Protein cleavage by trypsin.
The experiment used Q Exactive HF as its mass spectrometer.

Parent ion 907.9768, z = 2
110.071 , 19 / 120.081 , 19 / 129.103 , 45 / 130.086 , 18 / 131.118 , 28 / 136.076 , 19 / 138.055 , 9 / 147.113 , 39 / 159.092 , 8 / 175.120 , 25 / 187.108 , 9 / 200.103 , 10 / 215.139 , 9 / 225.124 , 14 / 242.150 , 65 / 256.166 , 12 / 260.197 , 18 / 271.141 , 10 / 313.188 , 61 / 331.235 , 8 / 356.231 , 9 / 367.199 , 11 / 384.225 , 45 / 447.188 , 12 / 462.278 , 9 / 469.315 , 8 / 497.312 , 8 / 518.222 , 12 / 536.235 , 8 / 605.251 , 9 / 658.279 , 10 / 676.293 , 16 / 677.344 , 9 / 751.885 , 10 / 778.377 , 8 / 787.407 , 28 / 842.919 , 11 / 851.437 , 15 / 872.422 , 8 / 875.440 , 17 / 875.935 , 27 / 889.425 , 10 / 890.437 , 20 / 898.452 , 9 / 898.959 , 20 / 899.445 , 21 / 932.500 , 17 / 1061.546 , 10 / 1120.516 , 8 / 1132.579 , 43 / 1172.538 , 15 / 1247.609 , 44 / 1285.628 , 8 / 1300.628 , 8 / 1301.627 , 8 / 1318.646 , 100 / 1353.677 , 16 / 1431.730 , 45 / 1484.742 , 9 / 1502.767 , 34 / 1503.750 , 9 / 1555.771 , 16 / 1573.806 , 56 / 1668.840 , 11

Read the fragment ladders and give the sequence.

Given a precursor m/z of 907.9768 and a charge of 2+, the neutral mass equals 1813.939 Da.

Start at 19.018 (water plus a proton) and follow the y series from the C-terminus:
y1 147.113: +128.095 = K
y2 260.197: +113.084 = L/I
y3 331.235: +71.038 = A
y4 462.278: +131.043 = M
y ion 932.500: +470.222 = an unassigned stretch
y ion 1061.546: +129.046 = E
y ion 1132.579: +71.033 = A
y ion 1247.609: +115.030 = D
y ion 1318.646: +71.037 = A
y ion 1431.730: +113.084 = L/I
y ion 1502.767: +71.037 = A
y ion 1573.806: +71.039 = A
The last y ion falls 241.14 short of MH+, which corresponds to a gap, perhaps L/I + Q

Here is the b series, read from the N-terminus and starting from a proton (1.007):
b2 242.150: +241.143 = a gap, perhaps L/I + Q
b3 313.188: +71.038 = A
b4 384.225: +71.037 = A
b5 497.312: +113.087 = L/I
b ion 1353.677: +856.365 = an unassigned stretch
b ion 1555.771: +202.094 = a gap, perhaps A + M, or T + T
b ion 1668.840: +113.069 = L/I
From the end of the b ladder to the whole peptide (MH+, less water): 128.10 = K

The steps fix (241.143 Da)AALADAE(470.222 Da)MALK, where a mass stands for residues that they leave open. L stands for leucine or isoleucine, which have the same mass.

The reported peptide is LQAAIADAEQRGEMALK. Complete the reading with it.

241.143: LQ, 241.143 by calculation
470.222: QRGE, 470.224 by calculation
Total: 1813.936 Da calculated, 1813.939 Da from the precursor.

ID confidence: 0.99
Fragment assignments: y12 = 1318.646, b2 = 242.150, b3 = 313.188, y15 = 1573.806, y1-H2O = 129.103, b4 = 384.225, y13 = 1431.730, y11 = 1247.609, y10 = 1132.579, y1 = 147.113, y14 = 1502.767, y15++ = 787.407, y1-NH3 = 130.086, y2 = 260.197, y8 = 932.500, b13 = 1353.677, b15 = 1555.771, y16++ = 851.437, b2-NH3 = 225.124, AAI internal = 256.166, b4-NH3 = 367.199, b16 = 1668.840, y16-NH3++ = 842.919, y14++ = 751.885, y9 = 1061.546, QAA internal = 271.141, QA internal = 200.103, b13++ = 677.344, a4 = 356.231, y4 = 462.278, b5 = 497.312, y3 = 331.235, y12-NH3 = 1301.627, a5 = 469.315, y12-H2O = 1300.628, b15++ = 778.377